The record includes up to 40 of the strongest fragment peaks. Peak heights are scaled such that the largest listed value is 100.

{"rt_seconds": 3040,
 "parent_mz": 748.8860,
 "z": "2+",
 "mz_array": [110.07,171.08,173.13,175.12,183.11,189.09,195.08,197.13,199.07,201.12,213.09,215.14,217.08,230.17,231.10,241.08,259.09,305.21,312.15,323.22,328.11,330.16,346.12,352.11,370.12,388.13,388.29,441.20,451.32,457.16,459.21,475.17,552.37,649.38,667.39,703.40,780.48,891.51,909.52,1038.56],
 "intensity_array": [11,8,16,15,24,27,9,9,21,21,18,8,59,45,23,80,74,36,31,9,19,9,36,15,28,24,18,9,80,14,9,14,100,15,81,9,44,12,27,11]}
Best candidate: ISEEEELDTK(tmtpro) (0.99)
Calculated mass: 1495.7578 Da
Share of listed intensity explained: 83%
Backbone bonds with an ion: 8 of 9
Protein match: Astrocytic phosphoprotein PEA-15 (Pea15, Q62048)
Position in protein: 89-98
Organism: Mus musculus
Measured neutral mass: 1495.757 Da
Order not fixed by the main ion series: I1-S2
Ions assigned: 173.13 (a_2), 183.11 (b_2-H2O), 189.09 (int. SE-CO), 199.07 (int. SE-H2O), 201.12 (b_2), 217.08 (int. SE), 231.10 (int. EE-CO), 241.08 (int. EE-H2O), 259.09 (int. EE), 305.21 (cleaved tag), 312.15 (b_3-H2O), 328.11 (int. SEE-H2O), 330.16 (b_3), 346.12 (int. SEE), 370.12 (int. EEE-H2O), 388.13 (int. EEE), 441.20 (b_4-H2O), 451.32 (y_1), 459.21 (b_4), 475.17 (int. SEEE), 552.37 (y_2), 649.38 (y_3-H2O), 667.39 (y_3), 780.48 (y_4), 891.51 (y_5-H2O), 909.52 (y_5), 1038.56 (y_6)

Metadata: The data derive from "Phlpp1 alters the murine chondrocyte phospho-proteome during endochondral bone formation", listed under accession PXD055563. organism=Mus musculus. Recorded for this sample: material: chondrocytes; extract: total protein (unenriched); fraction: 10. Cleavage enzyme: trypsin. The mass spectrometer used for acquisition was Orbitrap Fusion Lumos.